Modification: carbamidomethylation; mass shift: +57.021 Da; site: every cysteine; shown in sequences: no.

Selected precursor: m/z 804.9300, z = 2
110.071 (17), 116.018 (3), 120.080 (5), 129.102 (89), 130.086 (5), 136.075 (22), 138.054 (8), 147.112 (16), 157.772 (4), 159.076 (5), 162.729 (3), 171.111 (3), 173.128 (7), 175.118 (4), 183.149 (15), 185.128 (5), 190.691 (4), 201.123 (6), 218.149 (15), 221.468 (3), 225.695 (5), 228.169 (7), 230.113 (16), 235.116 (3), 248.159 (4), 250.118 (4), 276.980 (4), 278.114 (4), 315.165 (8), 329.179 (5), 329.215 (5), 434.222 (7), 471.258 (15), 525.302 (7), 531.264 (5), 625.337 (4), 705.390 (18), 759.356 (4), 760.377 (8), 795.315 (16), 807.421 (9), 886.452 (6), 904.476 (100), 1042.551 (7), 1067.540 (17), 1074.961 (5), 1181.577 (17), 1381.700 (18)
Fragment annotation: 147.112 y(1) +K, 218.149 y(2) +A, 434.222 y(4) +SE, 807.421 y(7) +PYI, 904.476 y(8) +P, 1067.540 y(9) +Y, 1181.577 y(10) +N, 1381.700 y(12) +TV, 228.169 b(2) +KV, 329.215 b(3) +T, 705.390 b(6) +VNY, 129.102 y(1)-H2O, 130.086 y(1)-NH3, 201.123 y(2)-NH3, 329.179 y(3)-H2O, 886.452 y(8)-H2O, 525.302 b(5)-NH3, 250.118 int NY-CO, 278.114 int NY, 315.165 int TVN, 471.258 int PPYI, 136.075 immonium Y
Likeliest peptide: KVTVNYPPYISEAK
Estimated confidence: fairly high, 90%
Mods: none
Chemical formula: C75H117N17O22
Calculated mass: 1607.8559 Da
Matched intensity: 70%
Bonds covered: 9 of 13
Protein: Neurotrimin (NTM, Q9P121)
Residues: 216-229
Neutral mass: 1607.845 Da
Order not fixed by the main ion series: K1-V2, P8-I10, S11-E12

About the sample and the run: The sample analysed here came from Homo sapiens. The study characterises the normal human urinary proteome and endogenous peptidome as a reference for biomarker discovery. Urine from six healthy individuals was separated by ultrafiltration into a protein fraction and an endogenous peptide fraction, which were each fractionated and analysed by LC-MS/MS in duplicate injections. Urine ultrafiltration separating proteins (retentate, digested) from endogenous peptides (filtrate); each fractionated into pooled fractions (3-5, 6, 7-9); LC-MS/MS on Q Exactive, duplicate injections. Sample details: material: urine; clinical group: healthy; extract: protein fraction (ultrafiltration retentate, digested); fraction: fraction 6; method: LC-MS/MS, Q Exactive. Which fragmentation method? HCD.